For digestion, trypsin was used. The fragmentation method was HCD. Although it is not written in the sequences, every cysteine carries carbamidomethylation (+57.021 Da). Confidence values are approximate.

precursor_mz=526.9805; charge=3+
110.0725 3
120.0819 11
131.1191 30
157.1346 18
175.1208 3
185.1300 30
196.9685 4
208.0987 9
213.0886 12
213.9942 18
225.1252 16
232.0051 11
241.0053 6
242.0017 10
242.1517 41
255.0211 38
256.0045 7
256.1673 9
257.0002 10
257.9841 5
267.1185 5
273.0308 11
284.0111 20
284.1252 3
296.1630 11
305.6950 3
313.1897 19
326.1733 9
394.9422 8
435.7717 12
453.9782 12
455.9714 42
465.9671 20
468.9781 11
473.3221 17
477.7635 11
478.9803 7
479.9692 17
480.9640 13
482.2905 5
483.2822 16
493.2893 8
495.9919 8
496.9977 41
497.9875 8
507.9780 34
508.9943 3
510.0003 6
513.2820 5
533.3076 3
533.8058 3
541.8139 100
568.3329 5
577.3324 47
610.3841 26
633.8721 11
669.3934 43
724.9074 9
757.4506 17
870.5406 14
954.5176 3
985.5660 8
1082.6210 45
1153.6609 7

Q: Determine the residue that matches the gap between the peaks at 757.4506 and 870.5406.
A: That is a gap of 113.0900, so it matches leucine or isoleucine (L/I) (residue mass 113.0841).

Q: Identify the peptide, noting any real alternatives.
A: LQALAPDLFHGLRK (99%)

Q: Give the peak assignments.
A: imm(H) 110.0725, imm(F) 120.0819, internal-AL-CO 157.1346, internal-AL 185.1300, internal-PD 213.0886, b2-NH3 225.1252, b2 242.1517, internal-ALA 256.1673, internal-APD 284.1252, b3-NH3 296.1630, y5(2+) 305.6950, b3 313.1897, internal-PDL 326.1733, y7(2+) 435.7717, y4 473.3221, y8(2+) 493.2893, y9(2+) 541.8139, y10-H2O(2+) 568.3329, y10(2+) 577.3324, y5 610.3841, y11(2+) 633.8721, y12(2+) 669.3934, y13-NH3(2+) 724.9074, y6 757.4506, y7 870.5406, y8 985.5660, y9 1082.6210, y10 1153.6609

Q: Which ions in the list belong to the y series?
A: y4, y5, y6, y7, y8, y9, y10, y11 and y12.

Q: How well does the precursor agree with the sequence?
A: Taking 526.9753 as the calculated m/z, the error equals +9.8 ppm.

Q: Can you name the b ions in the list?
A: b2 and b3.